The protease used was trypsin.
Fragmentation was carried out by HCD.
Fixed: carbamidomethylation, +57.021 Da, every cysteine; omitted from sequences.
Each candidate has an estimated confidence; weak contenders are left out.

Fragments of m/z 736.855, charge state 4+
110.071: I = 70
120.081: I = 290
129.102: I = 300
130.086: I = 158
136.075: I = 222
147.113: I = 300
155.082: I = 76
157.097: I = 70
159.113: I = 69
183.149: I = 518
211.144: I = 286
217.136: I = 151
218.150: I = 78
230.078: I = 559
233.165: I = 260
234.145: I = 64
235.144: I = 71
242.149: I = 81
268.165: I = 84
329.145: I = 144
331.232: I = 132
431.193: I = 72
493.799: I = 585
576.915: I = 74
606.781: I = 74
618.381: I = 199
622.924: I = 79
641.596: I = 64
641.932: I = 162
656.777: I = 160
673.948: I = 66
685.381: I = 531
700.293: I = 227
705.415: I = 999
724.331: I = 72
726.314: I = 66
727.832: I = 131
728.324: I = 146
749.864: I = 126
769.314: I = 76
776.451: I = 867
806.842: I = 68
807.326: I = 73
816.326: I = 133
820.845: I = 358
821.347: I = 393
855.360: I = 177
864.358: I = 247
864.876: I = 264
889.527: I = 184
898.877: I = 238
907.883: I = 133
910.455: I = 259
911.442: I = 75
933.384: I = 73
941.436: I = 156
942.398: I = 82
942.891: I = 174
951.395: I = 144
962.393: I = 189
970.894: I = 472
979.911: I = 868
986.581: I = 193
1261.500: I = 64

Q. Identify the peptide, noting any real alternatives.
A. DNVPEHFSGRAEDADSSSGPLASSSLLAK, probability 99%

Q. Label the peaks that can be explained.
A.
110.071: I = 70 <imm H>
120.081: I = 290 <imm F>
129.102: I = 300 <y1-H2O>
130.086: I = 158 <y1-NH3>
136.075: I = 222 <n/a>
147.113: I = 300 <y1>
155.082: I = 76 <int. GP>
157.097: I = 70 <n/a>
159.113: I = 69 <n/a>
183.149: I = 518 <int. PL-CO>
211.144: I = 286 <int. PL>
217.136: I = 151 <n/a>
218.150: I = 78 <y2>
230.078: I = 559 <b2>
233.165: I = 260 <n/a>
234.145: I = 64 <n/a>
235.144: I = 71 <n/a>
242.149: I = 81 <n/a>
268.165: I = 84 <int. GPL>
329.145: I = 144 <b3>
331.232: I = 132 <y3>
431.193: I = 72 <n/a>
493.799: I = 585 <y10 2+>
576.915: I = 74 <n/a>
606.781: I = 74 <n/a>
618.381: I = 199 <y6>
622.924: I = 79 <n/a>
641.596: I = 64 <n/a>
641.932: I = 162 <n/a>
656.777: I = 160 <n/a>
673.948: I = 66 <n/a>
685.381: I = 531 <n/a>
700.293: I = 227 <n/a>
705.415: I = 999 <y7>
724.331: I = 72 <n/a>
726.314: I = 66 <n/a>
727.832: I = 131 <n/a>
728.324: I = 146 <n/a>
749.864: I = 126 <n/a>
769.314: I = 76 <n/a>
776.451: I = 867 <y8>
806.842: I = 68 <n/a>
807.326: I = 73 <n/a>
816.326: I = 133 <n/a>
820.845: I = 358 <b15 2+>
821.347: I = 393 <b7-H2O>
855.360: I = 177 <b16-H2O 2+>
864.358: I = 247 <b16 2+>
864.876: I = 264 <n/a>
889.527: I = 184 <y9>
898.877: I = 238 <b17-H2O 2+>
907.883: I = 133 <b17 2+>
910.455: I = 259 <n/a>
911.442: I = 75 <n/a>
933.384: I = 73 <n/a>
941.436: I = 156 <n/a>
942.398: I = 82 <b18-H2O 2+>
942.891: I = 174 <b18-NH3 2+>
951.395: I = 144 <b18 2+>
962.393: I = 189 <n/a>
970.894: I = 472 <b19-H2O 2+>
979.911: I = 868 <b19 2+>
986.581: I = 193 <y10>
1261.500: I = 64 <n/a>

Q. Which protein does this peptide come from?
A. DNA excision repair protein ERCC-6 (ERCC6, Q03468), residues 1364 to 1392.

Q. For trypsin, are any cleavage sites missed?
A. Missed cleavages: 1; C-terminal to R10.

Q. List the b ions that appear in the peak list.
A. b2, b3, b15, b16, b17, b18 and b19.